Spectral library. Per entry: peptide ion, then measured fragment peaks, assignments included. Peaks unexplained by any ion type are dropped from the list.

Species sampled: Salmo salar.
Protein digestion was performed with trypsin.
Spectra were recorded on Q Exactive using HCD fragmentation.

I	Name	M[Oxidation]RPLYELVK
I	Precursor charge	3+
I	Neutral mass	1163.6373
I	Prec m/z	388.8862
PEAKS
742.388 <5%> b6-CH4SO
677.342 <4%> b5
651.370 <10%> y5
514.281 <32%> b4
488.308 <15%> y4
486.286 <11%> a4
470.297 <10%> y4-H2O
450.282 <17%> b4-CH4SO
406.197 <7%> int. LYE
359.264 <11%> y3
304.144 <9%> b2
293.113 <14%> int. YE
265.118 <5%> int. YE-CO
254.161 <4%> int. RP
246.181 <21%> y2
243.134 <11%> int. EL
240.145 <11%> b2-CH4SO
215.139 <8%> int. EL-CO
147.113 <42%> y1
136.076 <100%> imm. Y
130.086 <25%> y1-NH3
129.102 <26%> y1-H2O
104.053 <6%> imm. M
102.055 <8%> imm. E
Posterior probability: 99%

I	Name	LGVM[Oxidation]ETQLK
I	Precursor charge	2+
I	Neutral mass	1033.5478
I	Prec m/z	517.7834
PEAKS
921.469 <27%> y8
857.468 <21%> y8-CH4SO
765.379 <48%> y6
701.384 <38%> y6-CH4SO
618.343 <32%> y5
600.327 <15%> y5-H2O
489.302 <18%> y4
383.193 <15%> y6(2+)
351.195 <27%> y6-CH4SO(2+)
260.196 <24%> y2
171.113 <31%> b2
147.113 <57%> y1
143.118 <17%> a2
130.086 <38%> y1-NH3
129.102 <100%> y1-H2O
101.071 <14%> imm. Q
Posterior probability: 99%

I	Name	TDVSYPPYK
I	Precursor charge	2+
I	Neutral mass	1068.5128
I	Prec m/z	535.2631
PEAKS
853.440 <17%> y7
754.375 <20%> y6
667.342 <9%> y5
504.280 <100%> y4
486.268 <10%> y4-H2O
407.228 <20%> y3
310.174 <17%> y2
261.121 <8%> int. YP
251.102 <9%> int. SY
233.128 <9%> int. YP-CO
217.081 <71%> b2
189.086 <41%> a2
187.107 <20%> int. VS
147.112 <22%> y1
136.075 <31%> imm. Y
130.086 <14%> y1-NH3
129.102 <43%> y1-H2O
Posterior probability: 99%